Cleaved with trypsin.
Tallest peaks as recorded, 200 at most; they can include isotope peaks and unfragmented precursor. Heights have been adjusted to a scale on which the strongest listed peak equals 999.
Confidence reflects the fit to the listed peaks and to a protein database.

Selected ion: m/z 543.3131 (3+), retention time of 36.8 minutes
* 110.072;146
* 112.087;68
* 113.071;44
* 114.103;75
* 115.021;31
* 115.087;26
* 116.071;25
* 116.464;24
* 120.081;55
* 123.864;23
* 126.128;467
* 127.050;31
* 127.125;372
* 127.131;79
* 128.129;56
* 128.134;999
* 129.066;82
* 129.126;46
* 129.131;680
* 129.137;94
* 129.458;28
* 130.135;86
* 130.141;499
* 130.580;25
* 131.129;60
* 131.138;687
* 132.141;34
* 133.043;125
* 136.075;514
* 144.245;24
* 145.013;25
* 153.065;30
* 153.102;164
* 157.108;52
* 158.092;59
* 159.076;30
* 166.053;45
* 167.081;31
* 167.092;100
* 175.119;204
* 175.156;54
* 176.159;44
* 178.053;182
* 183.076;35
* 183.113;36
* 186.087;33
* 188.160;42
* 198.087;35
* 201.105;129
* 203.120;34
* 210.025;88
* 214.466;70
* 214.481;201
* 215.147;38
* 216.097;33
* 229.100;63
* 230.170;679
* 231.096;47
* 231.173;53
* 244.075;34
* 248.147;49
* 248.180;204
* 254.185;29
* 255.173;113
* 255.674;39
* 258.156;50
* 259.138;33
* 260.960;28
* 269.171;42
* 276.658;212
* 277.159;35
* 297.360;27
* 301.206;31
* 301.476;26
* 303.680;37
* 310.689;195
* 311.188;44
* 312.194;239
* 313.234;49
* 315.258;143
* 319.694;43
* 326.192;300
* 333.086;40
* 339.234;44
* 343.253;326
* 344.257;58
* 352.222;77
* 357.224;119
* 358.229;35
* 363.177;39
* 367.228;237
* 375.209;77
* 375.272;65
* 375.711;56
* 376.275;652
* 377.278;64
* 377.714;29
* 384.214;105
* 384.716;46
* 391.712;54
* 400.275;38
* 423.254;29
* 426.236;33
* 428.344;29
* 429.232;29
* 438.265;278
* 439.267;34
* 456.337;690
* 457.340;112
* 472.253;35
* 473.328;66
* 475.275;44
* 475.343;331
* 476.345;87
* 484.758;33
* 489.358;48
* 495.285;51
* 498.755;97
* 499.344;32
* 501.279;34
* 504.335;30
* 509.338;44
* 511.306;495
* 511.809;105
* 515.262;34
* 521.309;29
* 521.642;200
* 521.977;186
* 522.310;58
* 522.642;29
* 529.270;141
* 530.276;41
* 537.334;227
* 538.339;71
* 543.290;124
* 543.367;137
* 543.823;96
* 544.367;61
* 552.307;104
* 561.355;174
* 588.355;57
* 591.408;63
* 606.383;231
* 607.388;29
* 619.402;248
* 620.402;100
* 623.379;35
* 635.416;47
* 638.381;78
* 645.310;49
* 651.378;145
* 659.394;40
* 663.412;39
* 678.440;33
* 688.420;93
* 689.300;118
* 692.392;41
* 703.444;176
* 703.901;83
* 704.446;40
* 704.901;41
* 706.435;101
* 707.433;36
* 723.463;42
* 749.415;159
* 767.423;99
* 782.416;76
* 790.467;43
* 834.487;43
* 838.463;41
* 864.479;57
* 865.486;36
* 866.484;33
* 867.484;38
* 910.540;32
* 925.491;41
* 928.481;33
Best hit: [+229.1629]-HAVTEASPMVK[+229.1629]
Certainty: firm
Precursor mass error: +0.3 ppm; Share of listed intensity explained: 43%; Bond coverage: 10 of 10; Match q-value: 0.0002; Order taken from the database: none
Fragment matches: [(376.275, "y1+"), (475.343, "y2+"), (606.383, "y3+"), (352.222, "y4++"), (790.467, "y5+"), (367.228, "b1+"), (438.265, "b2+"), (537.334, "b3+"), (269.171, "b3++"), (638.381, "b4+"), (319.694, "b4++"), (767.423, "b5+"), (384.214, "b5++"), (838.463, "b6+"), (925.491, "b7+"), (310.689, "b4-H2O++"), (749.415, "b5-H2O+"), (375.209, "b5-H2O++"), (339.234, "a1+"), (509.338, "a3+"), (110.072, "immonium H"), (230.170, "intact tag"), (126.128, "reporter ion"), (127.125, "reporter ion"), (127.131, "reporter ion"), (128.129, "reporter ion"), (128.134, "reporter ion"), (129.126, "reporter ion"), (129.131, "reporter ion"), (129.137, "reporter ion"), (130.135, "reporter ion"), (130.141, "reporter ion"), (131.138, "reporter ion"), (132.141, "reporter ion isotope"), (231.173, "intact tag isotope"), (311.188, "b4-H2O++ isotope"), (375.711, "b5-H2O++ isotope"), (377.278, "y1+ isotope"), (384.716, "b5++ isotope"), (439.267, "b2+ isotope"), (476.345, "y2+ isotope"), (538.339, "b3+ isotope"), (607.388, "y3+ isotope")]